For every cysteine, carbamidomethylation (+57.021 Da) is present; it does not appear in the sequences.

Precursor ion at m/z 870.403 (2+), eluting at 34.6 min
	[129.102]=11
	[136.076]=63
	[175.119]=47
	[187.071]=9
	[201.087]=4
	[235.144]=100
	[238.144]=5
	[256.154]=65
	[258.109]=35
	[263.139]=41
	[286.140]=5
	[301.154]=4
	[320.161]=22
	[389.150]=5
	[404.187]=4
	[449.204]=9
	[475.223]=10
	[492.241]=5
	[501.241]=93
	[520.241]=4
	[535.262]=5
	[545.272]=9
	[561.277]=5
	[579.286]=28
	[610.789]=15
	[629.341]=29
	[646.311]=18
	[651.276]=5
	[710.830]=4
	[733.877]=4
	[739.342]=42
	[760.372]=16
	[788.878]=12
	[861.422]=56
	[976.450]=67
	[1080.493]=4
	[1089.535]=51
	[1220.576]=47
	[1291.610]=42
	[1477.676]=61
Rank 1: YVGEAMLDTMKPNDR - 0.90
Share of listed intensity explained: 87%
Backbone bonds with an ion: 13 of 14
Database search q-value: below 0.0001
Taxon: Myxococcus xanthus
Precursor neutral mass: 1738.791 Da
Order taken from the database: N13-D14
Peak assignments: 235.144 is a2; 501.241 is y4; 976.450 is y8; 136.076 is immonium Y; 1477.676 is y13; 861.422 is y7; 1089.535 is y9; 175.119 is y1; 1220.576 is y10; 739.342 is y13²⁺; 1291.610 is y11; 263.139 is b2; 258.109 is internal GEA; 629.341 is y5; 320.161 is b3; 646.311 is y11²⁺; 760.372 is y6; 610.789 is y10²⁺; 788.878 is y14²⁺; 449.204 is b4; 187.071 is internal GE; 545.272 is y9²⁺; 651.276 is b6; 389.150 is internal GEAM; 286.140 is internal VGE; 492.241 is a5; 201.087 is internal EA; 404.187 is y3; 710.830 is y12²⁺; 520.241 is b5

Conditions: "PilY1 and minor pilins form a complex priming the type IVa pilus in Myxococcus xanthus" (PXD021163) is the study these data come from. Sample organism: Myxococcus xanthus DK 1622. Recorded for this sample: strain: DK1622 derivative. Proteolytic enzyme: trypsin. Instrument | Q Exactive.